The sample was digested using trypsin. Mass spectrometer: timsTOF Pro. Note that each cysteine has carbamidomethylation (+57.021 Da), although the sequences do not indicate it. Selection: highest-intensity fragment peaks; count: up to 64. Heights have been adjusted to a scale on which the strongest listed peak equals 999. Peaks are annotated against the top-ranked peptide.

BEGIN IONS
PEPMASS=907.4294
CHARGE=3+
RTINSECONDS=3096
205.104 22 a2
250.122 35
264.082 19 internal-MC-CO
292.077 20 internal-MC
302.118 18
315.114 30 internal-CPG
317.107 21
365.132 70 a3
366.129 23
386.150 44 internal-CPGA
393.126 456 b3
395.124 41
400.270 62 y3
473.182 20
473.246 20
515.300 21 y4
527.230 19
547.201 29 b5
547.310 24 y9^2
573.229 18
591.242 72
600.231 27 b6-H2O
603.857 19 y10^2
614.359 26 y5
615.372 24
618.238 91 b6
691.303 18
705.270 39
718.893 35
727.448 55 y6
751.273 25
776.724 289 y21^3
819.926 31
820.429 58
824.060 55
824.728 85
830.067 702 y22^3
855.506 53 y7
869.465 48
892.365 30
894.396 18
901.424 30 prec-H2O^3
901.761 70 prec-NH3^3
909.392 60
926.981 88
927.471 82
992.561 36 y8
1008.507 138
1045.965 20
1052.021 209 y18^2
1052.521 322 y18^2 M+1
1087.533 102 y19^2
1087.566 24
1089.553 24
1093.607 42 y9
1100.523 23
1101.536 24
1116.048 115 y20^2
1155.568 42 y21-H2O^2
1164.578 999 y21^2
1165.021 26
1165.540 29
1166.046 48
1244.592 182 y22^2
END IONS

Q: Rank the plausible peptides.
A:
1. TMCPGATYDVSDESITHQLVDRPK: 0.99